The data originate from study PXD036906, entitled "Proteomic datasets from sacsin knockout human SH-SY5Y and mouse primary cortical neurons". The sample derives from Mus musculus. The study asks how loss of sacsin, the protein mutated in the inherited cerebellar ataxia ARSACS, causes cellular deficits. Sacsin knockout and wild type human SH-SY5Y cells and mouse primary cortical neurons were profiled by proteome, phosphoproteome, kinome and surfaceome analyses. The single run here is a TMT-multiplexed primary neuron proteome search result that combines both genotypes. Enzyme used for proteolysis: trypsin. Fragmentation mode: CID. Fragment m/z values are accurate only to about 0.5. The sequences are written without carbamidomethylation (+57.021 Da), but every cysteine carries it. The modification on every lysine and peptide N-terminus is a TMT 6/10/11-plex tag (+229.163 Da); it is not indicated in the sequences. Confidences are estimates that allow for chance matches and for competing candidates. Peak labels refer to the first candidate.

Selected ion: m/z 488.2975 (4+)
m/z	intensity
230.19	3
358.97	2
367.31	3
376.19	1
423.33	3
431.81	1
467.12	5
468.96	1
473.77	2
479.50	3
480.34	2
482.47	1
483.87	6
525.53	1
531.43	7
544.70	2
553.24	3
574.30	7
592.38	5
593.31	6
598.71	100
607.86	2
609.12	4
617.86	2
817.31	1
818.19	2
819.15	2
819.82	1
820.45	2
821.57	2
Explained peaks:
y7^3+ 531.43
prec-H2O^4+ 483.87
b3^2+ 423.33
y2^2+ 367.31
y5^2+ 553.24
Likeliest peptide: EKEENEKK
ID confidence: confident
Precursor mass error: +0.2 ppm
Explained intensity: 12%
Bond coverage: 3 of 7
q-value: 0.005
Protein match: Proteasome subunit alpha type-7 (Psma7, Q9Z2U0)
Position in protein: 235-242
Observed mass: 1949.161 Da
Residues whose order the peaks leave open: K2-E3, E4-E6